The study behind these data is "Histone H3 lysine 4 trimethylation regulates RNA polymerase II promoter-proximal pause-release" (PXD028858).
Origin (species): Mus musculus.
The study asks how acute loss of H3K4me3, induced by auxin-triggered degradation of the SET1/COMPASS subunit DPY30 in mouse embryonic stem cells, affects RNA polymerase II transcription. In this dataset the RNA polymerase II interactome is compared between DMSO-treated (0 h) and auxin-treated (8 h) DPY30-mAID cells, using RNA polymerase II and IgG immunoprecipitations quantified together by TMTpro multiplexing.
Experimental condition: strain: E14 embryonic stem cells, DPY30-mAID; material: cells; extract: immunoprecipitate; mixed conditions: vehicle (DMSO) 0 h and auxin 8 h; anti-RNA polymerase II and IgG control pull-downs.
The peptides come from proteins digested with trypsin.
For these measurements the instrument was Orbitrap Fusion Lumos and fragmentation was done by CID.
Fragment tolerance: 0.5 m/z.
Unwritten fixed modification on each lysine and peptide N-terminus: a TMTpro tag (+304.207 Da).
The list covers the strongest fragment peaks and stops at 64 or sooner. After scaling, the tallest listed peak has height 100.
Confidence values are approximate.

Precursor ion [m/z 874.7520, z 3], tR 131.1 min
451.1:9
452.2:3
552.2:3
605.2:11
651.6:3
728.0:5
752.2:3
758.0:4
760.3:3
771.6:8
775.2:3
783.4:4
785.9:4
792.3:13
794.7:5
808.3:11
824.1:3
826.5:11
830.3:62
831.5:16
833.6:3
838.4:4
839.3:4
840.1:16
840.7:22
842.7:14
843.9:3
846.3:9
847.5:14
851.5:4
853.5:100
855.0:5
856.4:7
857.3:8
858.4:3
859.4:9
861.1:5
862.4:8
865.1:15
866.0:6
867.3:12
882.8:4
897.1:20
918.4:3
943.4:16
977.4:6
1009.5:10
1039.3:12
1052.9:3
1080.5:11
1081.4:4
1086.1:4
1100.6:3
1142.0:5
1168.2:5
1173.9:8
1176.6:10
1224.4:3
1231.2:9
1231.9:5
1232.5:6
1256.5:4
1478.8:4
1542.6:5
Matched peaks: 830.3 is y7+, 943.4 is y8+, 1080.5 is y9+, 728.0 is y12++, 792.3 is y13++, 752.2 is b4+, 867.3 is b5+, 1039.3 is b7+, 1542.6 is b11+, 771.6 is b11++, 840.1 is b12++, 897.1 is b13++, 1052.9 is b16++, 1173.9 is b18++, 1224.4 is b19++, 1176.6 is y10-NH3+, 783.4 is y13-H2O++, 605.2 is y5+ or b3+, 1009.5 is y17++ or b15++, 831.5 is y7+ iso1, 1081.4 is y9+ iso1
Putative peptide: NADFDGDEM(+15.99)NLHLPQSLETR
Reliability: 0.99
Modifications: oxidation on M9 | Bond coverage: 10 of 19 | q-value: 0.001 | Protein match: DNA-directed RNA polymerase II subunit RPB1 (Polr2a, P08775) | Taxon: Mus musculus | Neutral mass: 2621.234 Da | Order not shown by the fragments: N1-F4, G6-D7, M9-L11, P14-S16, L17-E18